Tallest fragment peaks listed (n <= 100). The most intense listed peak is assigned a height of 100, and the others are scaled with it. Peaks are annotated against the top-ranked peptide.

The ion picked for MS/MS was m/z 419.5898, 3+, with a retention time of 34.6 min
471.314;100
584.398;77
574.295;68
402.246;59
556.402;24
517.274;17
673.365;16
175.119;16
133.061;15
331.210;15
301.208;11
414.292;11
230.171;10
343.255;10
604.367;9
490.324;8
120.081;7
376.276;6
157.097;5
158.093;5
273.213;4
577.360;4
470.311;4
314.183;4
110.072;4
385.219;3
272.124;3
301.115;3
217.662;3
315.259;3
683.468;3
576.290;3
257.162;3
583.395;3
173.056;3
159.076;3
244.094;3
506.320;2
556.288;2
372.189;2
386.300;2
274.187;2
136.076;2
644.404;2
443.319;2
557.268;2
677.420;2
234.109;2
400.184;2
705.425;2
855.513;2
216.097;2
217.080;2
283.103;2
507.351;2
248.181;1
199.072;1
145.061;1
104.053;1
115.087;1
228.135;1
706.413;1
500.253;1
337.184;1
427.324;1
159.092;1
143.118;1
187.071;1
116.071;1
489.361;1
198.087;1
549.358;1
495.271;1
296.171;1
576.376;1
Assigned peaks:
mz,ion
145.061,internal GD-CO
157.097,internal VG
158.093,y1-NH3
159.076,internal DA-CO
173.056,internal GD
175.119,y1
187.071,internal DA
228.135,internal AGV
230.171,tag ion
244.094,internal GDA
257.162,y2-NH3
272.124,internal VGD
273.213,a1
274.187,y2
301.115,internal GDAG
301.208,b1
314.183,y3-NH3
331.210,y3
337.184,y7^2+
385.219,y4-NH3
386.300,a2
402.246,y4
414.292,b2
443.319,a3
471.314,b3
500.253,y5-NH3
517.274,y5
556.288,y6-H2O
556.402,a4
557.268,y6-NH3
574.295,y6
584.398,b4
673.365,y7
683.468,b5
855.513,b7
Candidate: [TMT6plex]-AIGIVGDAGVR, near certain
Modified residues: a TMT 6/10/11-plex tag on the N-terminus
Chemical formula: C52[13C]4H98N15[15N]O16
Mass error: +1.9 ppm
Matched intensity: 80%
Protein match: V-type proton ATPase 16 kDa proteolipid subunit c (Atp6v0c, P63081)
Neutral mass: 1255.748 Da
Specificity: one end was not made by the enzyme

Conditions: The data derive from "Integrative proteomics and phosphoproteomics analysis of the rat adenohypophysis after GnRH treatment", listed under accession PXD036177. Organism of origin: Rattus norvegicus. Recorded for this sample: material: adenohypophysis; multiplexed conditions: negative control and GnRH (gonadorelin) treated. Protease: trypsin. The instrument was Q Exactive HF, and the fragmentation method was HCD.